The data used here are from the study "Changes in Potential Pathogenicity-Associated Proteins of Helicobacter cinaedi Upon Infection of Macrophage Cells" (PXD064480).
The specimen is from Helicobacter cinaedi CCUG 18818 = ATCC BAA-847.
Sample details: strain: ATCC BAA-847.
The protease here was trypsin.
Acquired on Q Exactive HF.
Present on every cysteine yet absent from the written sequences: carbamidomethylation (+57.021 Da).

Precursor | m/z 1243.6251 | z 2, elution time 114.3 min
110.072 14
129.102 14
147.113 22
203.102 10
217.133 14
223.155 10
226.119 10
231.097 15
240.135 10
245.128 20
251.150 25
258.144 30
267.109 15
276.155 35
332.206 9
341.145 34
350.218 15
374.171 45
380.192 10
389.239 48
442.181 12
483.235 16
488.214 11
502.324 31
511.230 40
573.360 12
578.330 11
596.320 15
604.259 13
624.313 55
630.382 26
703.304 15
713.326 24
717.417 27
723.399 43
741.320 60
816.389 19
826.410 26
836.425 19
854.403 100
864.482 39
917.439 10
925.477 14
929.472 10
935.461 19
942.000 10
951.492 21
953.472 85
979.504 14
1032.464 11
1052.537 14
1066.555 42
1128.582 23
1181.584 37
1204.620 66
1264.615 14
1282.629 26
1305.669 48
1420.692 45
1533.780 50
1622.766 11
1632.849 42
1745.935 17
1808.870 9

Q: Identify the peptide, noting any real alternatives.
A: TEPFEHLVIDTPQDFSGAIIEK, high

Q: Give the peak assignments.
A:
ion	m/z
imm(H)	110.072
y1-H2O	129.102
y1	147.113
a2	203.102
internal PF-CO	217.133
internal HL-CO	223.155
internal PQ	226.119
b2	231.097
internal PF	245.128
internal HL	251.150
y2-H2O	258.144
internal EH	267.109
y2	276.155
internal PQD	341.145
internal HLV	350.218
internal EPF	374.171
internal EHL	380.192
y3	389.239
internal PQDF	488.214
y4	502.324
internal PFEH	511.230
y5	573.360
b5	604.259
internal PFEHL	624.313
y6	630.382
a6	713.326
y7	717.417
b6	741.320
a7	826.410
b7	854.403
y8	864.482
a8	925.477
b8-H2O	935.461
y17 2+	942.000
b8	953.472
y9	979.504
b9	1066.555
y20 2+	1128.582
b10	1181.584
y11	1204.620
b11-H2O	1264.615
b11	1282.629
y12	1305.669
y13	1420.692
y14	1533.780
b14	1622.766
y15	1632.849
y16	1745.935

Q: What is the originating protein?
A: Large ribosomal subunit assembly factor BipA (bipA, A0AAI8QGU6), residues 395 to 416 (other genes whose proteins hold it: 1).